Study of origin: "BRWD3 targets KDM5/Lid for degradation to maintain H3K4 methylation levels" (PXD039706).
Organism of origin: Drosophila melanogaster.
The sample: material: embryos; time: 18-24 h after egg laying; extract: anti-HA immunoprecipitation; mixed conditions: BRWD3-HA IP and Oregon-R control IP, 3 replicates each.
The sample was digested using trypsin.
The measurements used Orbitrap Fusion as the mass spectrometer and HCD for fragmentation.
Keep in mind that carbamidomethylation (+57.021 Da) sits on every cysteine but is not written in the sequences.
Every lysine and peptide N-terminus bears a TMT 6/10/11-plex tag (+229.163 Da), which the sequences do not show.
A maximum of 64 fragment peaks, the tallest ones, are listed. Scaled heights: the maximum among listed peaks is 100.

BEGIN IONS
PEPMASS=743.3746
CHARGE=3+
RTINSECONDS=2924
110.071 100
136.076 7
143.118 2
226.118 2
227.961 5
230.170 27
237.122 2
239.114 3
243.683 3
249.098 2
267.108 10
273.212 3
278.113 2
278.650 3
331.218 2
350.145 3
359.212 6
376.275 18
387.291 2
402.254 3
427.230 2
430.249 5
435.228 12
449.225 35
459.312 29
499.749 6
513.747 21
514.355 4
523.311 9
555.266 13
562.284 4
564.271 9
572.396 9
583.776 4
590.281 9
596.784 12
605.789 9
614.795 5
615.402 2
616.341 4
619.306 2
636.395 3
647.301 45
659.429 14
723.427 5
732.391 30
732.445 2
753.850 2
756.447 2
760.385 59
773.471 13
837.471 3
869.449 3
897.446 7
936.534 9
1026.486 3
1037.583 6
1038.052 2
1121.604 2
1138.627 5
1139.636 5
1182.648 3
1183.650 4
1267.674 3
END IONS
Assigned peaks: 376.275 is y1 +K; 523.311 is y2 +M[Oxidation]; 636.395 is y3 +I; 723.427 is y4 +S; 837.471 is y5 +N; 359.212 is b1 +E; 430.249 is b2 +A; 590.281 is b3 +C; 647.301 is b4 +G; 760.385 is b5 +I; 897.446 is b6 +H; 449.225 is b6^2; 1026.486 is b7 +E; 513.747 is b7^2; 564.271 is b8^2 +T; 614.795 is b9^2 +T; 459.312 is y2-CH4SO; 572.396 is y3-CH4SO; 659.429 is y4-CH4SO; 773.471 is y5-CH4SO; 936.534 is y6-CH4SO; 1037.583 is y7-CH4SO; 1138.627 is y8-CH4SO; 1267.674 is y9-CH4SO; 555.266 is b8-H2O^2; 605.789 is b9-H2O^2; 331.218 is a1; 402.254 is a2; 562.284 is a3; 619.306 is a4; 732.391 is a5; 869.449 is a6; 239.114 is HE-CO internal; 249.098 is HE-H2O internal; 267.108 is HE internal; 278.113 is YN internal; 110.071 is H immonium; 136.076 is Y immonium; 230.170 is tag ion; 1139.636 is y8-CH4SO isotope
First choice: EACGIHETTYNSIM[Oxidation]K
ID confidence: 99%
Precursor mass error: +0.0 ppm; Neutral mass: 2227.102 Da; Peptide ends: one end was not made by the enzyme